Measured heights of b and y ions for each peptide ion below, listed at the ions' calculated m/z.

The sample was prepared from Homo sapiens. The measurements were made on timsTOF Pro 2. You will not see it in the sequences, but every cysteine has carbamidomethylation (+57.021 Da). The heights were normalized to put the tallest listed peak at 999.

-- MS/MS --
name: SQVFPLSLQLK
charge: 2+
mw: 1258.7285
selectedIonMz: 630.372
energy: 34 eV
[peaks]
[216.10,999] [b2]
[260.20,266] [y2]
[315.17,553] [b3]
[388.26,648] [y3]
[462.23,117] [b4]
[501.34,244] [y4]
[559.29,393] [b5]
[588.37,755] [y5]
[672.37,457] [b6]
[701.46,106] [y6]
[798.51,712] [y7]
[945.58,393] [y8]
[1044.65,287] [y9]
[1113.63,106] [b10]

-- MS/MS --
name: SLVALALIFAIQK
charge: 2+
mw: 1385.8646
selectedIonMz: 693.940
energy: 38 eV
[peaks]
[147.11,787] [y1]
[275.17,348] [y2]
[300.19,666] [b3]
[371.23,605] [b4]
[388.26,711] [y3]
[459.29,999] [y4]
[484.31,166] [b5]
[555.35,348] [b6]
[606.36,424] [y5]
[668.43,424] [b7]
[719.45,363] [y6]
[781.52,636] [b8]
[832.53,348] [y7]
[903.57,394] [y8]
[1016.65,151] [y9]
[1087.69,318] [y10]
[1186.76,303] [y11]

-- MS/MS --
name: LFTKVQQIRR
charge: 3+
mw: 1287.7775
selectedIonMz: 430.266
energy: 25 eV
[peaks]
[350.71,79] [y5^2+]
[362.21,161] [b3]
[400.25,339] [y6^2+]
[423.25,74] [b7^2+]
[464.30,543] [y7^2+]
[514.82,999] [y8^2+]
[557.84,82] [b9^2+]
[572.36,33] [y4]
[588.35,440] [y9^2+]
[589.37,229] [b5]
[700.42,79] [y5]
[799.49,35] [y6]
[927.58,180] [y7]